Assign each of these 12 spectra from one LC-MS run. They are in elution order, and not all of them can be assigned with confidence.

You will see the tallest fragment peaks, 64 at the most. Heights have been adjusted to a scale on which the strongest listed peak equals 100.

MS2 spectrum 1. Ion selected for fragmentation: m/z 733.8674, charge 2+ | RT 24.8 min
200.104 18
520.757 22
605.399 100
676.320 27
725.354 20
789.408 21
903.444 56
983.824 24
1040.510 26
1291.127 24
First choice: AQINHNIAMQNGR (prob. 90%)
Theoretical neutral mass: 1465.7208 Da; Share of listed intensity explained: 56%; Source protein: Myozenin-2 (Myoz2, Q9JJW5); Protein positions: 79-91
Matched peaks:
| m/z | ion |
|---|---|
| 676.320 | y6 |
| 789.408 | y7 |
| 903.444 | y8 |
| 1040.510 | y9 |
| 520.757 | y9(2+) |
| 200.104 | b2 |
| 725.354 | parent-17(2+) |

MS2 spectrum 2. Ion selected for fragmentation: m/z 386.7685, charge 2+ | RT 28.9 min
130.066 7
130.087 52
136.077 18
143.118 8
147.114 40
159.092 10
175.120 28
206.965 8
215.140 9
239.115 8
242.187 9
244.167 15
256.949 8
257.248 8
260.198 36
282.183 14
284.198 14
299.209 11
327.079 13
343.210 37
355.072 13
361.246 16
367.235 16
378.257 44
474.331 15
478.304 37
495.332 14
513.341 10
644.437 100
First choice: GLKTLLK (prob. 50%)
Matched peaks:
| m/z | ion |
|---|---|
| 147.114 | y1 |
| 260.198 | y2 |
| 474.331 | y4 |
| 299.209 | b3 |
| 513.341 | b5 |
| 130.087 | y1-17 |
| 242.187 | y2-18 |
| 282.183 | b3-17 |
| 495.332 | b5-18 |
| 143.118 | a2 |
| 378.257 | parent-17(2+) |

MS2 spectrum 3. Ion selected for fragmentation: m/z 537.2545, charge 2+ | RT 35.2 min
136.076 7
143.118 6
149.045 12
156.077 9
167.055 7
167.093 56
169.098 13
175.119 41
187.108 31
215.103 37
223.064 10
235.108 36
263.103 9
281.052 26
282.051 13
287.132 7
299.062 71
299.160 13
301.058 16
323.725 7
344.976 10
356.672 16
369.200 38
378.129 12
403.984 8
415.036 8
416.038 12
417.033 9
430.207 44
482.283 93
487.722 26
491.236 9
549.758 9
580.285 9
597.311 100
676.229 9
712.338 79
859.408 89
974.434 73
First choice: no confident match

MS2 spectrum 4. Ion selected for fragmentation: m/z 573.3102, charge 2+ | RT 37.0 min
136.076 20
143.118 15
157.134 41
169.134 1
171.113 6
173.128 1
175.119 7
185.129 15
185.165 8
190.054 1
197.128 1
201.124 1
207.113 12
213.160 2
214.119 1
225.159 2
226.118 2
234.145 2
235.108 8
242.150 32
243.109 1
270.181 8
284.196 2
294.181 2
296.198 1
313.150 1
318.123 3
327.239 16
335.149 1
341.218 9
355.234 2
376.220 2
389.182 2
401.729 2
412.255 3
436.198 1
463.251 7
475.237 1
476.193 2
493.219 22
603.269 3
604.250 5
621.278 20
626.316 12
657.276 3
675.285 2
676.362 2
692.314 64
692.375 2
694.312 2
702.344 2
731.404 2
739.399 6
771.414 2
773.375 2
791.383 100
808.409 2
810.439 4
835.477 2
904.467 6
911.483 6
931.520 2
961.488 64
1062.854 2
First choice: AIGIVAQGTC[Carbamidomethyl]R (prob. 99%)
Theoretical neutral mass: 1144.6023 Da; Share of listed intensity explained: 79%; Source protein: Obscurin (Obscn, A2AAJ9); Protein positions: 2642-2652
Matched peaks:
| m/z | ion |
|---|---|
| 175.119 | y1 |
| 335.149 | y2 |
| 436.198 | y3 |
| 493.219 | y4 |
| 621.278 | y5 |
| 692.314 | y6 |
| 791.383 | y7 |
| 904.467 | y8 |
| 961.488 | y9 |
| 185.129 | b2 |
| 242.150 | b3 |
| 355.234 | b4 |
| 318.123 | y2-17 |
| 476.193 | y4-17 |
| 603.269 | y5-18 |
| 604.250 | y5-17 |
| 675.285 | y6-17 |
| 773.375 | y7-18 |
| 157.134 | a2 |
| 327.239 | a4 |
| 143.118 | int. IG-28 |
| 171.113 | int. IG |
| 185.165 | int. IV-28 |
| 213.160 | int. IV |
| 270.181 | int. GIV |
| 284.196 | int. IGI |
| 341.218 | int. GIVA |
| 412.255 | int. IVAQ |
Probably mixed in: YATALYSAASK, charge 2, m/z 573.30; its peaks: y2 234.145, b2 235.108, y4 376.220, y5 463.251, y6 626.316, y7 739.399, y8 810.439, y9 911.483

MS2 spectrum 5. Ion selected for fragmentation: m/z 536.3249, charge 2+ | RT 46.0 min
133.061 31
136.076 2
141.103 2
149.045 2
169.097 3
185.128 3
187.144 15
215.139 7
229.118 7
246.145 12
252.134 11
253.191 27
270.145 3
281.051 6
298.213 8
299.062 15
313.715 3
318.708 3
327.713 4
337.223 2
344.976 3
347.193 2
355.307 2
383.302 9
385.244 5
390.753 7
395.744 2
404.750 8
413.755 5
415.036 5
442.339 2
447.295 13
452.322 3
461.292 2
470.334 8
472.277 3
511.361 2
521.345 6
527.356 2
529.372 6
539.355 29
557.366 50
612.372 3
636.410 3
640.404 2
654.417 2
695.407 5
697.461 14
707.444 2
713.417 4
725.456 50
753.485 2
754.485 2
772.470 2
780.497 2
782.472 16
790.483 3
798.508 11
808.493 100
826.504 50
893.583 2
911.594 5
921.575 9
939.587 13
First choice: no confident match

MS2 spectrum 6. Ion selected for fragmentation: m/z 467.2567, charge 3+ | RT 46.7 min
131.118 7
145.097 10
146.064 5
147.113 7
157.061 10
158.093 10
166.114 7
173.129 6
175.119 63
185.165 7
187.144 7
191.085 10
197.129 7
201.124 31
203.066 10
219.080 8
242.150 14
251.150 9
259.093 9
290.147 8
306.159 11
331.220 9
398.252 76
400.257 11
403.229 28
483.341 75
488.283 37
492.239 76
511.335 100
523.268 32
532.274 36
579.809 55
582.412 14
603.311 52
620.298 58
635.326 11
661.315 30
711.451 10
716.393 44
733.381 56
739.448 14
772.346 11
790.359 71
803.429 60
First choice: RIQLVEEELDR (prob. 99%)
Theoretical neutral mass: 1398.7467 Da; Share of listed intensity explained: 44%
Matched peaks:
| m/z | ion |
|---|---|
| 175.119 | y1 |
| 290.147 | y2 |
| 403.229 | y3 |
| 532.274 | y4 |
| 661.315 | y5 |
| 790.359 | y6 |
| 398.252 | b3 |
| 511.335 | b4 |
| 739.448 | b6 |
| 158.093 | y1-17 |
| 772.346 | y6-18 |
| 483.341 | a4 |
| 711.451 | a6 |

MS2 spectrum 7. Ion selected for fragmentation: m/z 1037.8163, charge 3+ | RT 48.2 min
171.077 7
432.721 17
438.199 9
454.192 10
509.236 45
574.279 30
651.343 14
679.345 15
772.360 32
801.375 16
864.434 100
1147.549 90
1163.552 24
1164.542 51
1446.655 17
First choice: no confident match

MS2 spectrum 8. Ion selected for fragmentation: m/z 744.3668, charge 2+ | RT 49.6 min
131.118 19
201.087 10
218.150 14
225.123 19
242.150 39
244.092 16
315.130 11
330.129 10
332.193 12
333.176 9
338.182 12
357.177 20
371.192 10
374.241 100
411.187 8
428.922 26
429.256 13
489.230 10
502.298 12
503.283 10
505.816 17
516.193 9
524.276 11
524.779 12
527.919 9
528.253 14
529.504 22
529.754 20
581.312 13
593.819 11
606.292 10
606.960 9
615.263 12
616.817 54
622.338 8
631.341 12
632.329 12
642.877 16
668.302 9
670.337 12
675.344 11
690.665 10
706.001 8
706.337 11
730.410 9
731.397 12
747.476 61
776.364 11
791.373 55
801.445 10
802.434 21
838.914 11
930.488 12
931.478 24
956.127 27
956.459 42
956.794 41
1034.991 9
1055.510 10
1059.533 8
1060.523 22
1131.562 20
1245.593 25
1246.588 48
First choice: not identified
A peptide near this m/z would explain some peaks: LQDAEEAVEAVNAK, charge 2, m/z 743.87; its peaks: y2 218.150, b2 242.150, y3 332.193, b3 357.177, y5 502.298, y6 631.341, y7 730.410, y8 801.445, y9 930.488, y10 1059.533, y12 1245.593

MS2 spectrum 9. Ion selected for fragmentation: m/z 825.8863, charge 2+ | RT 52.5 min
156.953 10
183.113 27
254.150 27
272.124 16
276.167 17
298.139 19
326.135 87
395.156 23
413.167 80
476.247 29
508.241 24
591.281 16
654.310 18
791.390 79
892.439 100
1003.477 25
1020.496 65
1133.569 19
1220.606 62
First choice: none found

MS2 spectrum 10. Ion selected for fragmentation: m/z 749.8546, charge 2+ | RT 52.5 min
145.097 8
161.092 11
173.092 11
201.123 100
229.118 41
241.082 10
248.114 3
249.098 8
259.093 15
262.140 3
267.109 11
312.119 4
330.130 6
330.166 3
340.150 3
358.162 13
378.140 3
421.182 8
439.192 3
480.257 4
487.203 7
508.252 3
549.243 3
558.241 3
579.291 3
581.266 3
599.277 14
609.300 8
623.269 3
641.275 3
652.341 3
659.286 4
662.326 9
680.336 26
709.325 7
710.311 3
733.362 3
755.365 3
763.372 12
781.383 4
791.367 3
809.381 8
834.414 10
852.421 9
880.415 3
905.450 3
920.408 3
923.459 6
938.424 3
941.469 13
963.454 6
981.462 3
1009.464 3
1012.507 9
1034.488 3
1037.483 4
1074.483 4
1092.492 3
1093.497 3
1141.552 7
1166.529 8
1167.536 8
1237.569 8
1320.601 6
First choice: no confident match

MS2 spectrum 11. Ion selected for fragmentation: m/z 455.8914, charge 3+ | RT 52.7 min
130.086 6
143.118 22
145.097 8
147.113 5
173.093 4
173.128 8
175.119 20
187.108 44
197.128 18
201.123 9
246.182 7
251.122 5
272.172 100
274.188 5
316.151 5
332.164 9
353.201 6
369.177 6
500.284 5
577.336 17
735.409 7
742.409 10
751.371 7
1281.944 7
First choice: unidentified

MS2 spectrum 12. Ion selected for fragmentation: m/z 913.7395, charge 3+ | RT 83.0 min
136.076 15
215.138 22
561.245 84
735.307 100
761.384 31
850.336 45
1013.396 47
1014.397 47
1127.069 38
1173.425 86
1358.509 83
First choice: LDLTYSFLGSQGVGQC[Carbamidomethyl]YDSSPC[Carbamidomethyl]ER (prob. 90%)
Theoretical neutral mass: 2738.1952 Da; Share of listed intensity explained: 88%; Source protein: Basement membrane-specific heparan sulfate proteoglycan core protein (Hspg2, Q05793); Protein positions: 3404-3427
Matched peaks:
| m/z | ion |
|---|---|
| 561.245 | y4 |
| 735.307 | y6 |
| 850.336 | y7 |
| 1013.396 | y8 |
| 1173.425 | y9 |
| 1358.509 | y11 |
| 215.138 | int. LT |
| 136.076 | immonium Y |
| 1014.397 | y8 13C |

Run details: Source organism: Mus musculus. The study examines homozygous knock-in mice carrying the myofibrillar myopathy-associated filamin C p.W2711X truncation to uncover mechanisms of sarcomeric lesion formation. Type I and type II fibers were laser-microdissected from soleus muscle of homozygous and wild-type mice and compared by label-free spectral-counting proteomics. Recorded for this sample: material: soleus muscle fiber sarcoplasm, laser-microdissected; extract: tryptic digest. Proteins were cut into peptides with trypsin. Instrument = Q Exactive.